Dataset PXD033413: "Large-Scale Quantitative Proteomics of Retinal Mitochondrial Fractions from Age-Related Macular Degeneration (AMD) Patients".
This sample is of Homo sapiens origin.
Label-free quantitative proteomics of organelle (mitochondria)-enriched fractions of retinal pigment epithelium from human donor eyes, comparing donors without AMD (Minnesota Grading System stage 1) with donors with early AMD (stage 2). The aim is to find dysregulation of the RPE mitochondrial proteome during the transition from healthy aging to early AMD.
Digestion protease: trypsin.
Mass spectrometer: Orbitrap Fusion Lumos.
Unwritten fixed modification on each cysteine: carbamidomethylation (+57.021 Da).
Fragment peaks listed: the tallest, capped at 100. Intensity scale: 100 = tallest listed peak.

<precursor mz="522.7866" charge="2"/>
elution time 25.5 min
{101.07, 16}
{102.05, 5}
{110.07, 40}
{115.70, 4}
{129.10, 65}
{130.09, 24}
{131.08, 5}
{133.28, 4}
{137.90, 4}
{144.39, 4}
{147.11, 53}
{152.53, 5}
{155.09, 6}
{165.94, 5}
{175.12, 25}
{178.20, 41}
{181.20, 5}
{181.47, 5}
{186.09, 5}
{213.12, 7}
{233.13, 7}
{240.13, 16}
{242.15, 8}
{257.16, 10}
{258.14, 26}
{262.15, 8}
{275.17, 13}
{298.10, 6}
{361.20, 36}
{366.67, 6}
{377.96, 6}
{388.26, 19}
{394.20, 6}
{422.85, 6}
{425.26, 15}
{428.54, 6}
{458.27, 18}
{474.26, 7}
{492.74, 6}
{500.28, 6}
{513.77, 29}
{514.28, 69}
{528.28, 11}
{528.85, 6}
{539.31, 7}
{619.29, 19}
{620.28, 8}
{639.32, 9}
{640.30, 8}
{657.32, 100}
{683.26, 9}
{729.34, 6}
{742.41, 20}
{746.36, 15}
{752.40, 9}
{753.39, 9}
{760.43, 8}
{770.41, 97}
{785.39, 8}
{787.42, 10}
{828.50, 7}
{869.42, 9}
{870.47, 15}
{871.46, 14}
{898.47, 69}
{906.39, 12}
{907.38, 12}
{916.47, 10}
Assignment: ERELELQK [medium, 75%]
Ion assignments:
- immonium Q, 101.07
- a(1), 102.05
- y(1)-H2O, 129.10
- y(1)-NH3, 130.09
- y(1), 147.11
- internal LQ, 242.15
- y(2)-H2O, 257.16
- y(2)-NH3, 258.14
- y(2), 275.17
- y(3), 388.26
- y(7)^2, 458.27
- a(4), 500.28
- parent-NH3^2, 514.28
- b(4), 528.28
- b(5), 657.32
- a(6), 742.41
- b(6)-NH3, 753.39
- b(6), 770.41
- a(7), 870.47
- b(7), 898.47